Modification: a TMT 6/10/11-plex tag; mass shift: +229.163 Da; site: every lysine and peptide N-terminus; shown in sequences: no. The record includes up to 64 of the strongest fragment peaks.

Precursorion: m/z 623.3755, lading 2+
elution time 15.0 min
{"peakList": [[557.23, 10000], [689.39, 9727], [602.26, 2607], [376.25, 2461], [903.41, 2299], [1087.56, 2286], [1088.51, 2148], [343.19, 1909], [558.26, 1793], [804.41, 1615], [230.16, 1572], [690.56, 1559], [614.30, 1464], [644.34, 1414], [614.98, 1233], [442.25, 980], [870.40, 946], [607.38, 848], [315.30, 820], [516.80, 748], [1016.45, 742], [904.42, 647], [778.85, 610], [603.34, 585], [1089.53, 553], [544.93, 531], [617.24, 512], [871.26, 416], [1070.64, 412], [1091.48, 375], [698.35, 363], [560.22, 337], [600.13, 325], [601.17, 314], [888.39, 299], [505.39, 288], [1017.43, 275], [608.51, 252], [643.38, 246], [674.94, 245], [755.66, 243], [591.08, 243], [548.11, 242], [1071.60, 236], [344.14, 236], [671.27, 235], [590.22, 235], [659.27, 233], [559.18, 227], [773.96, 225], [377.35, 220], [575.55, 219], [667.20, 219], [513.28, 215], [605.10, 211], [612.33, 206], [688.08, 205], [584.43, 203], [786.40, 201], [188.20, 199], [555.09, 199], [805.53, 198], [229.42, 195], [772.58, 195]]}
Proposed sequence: IVDSPEK, 0.99
Calculated monoisotopic mass: 1244.7382 Da; Error: -1.4 ppm; Backbone bonds with an ion: 6 of 6; Protein: Kinetochore protein Nuf2 (NUF2, Q9BZD4); Location: 244-250; Organism: Homo sapiens
Peak annotations: b3+ (557.23), y4+ (689.39), y3+ (602.26), y1+ (376.25), y6+ (903.41), b1+ (343.19), b3+ isotope (558.26), y5+ (804.41), y4+ isotope (690.56), p-H2O++ (614.30), b4+ (644.34), b2+ (442.25), b6+ (870.40), a1+ (315.30), y6+ isotope (904.42), y3+ isotope (603.34), b6+ isotope (871.26), y2+ (505.39), y4-H2O+ (671.27), y1+ isotope (377.35), y5-H2O+ (786.40), y5+ isotope (805.53)

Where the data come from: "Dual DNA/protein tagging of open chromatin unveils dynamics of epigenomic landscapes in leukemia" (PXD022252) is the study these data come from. Derived from Homo sapiens. The sample: material: nuclear lysate; extract: streptavidin enrichment of biotin-tagged chromatin proteins. Digestion of the proteins employed trypsin. The mass spectrometer used was LTQ Orbitrap, with CID as the fragmentation method. Fragment masses are of low resolution, good to about 0.5 m/z.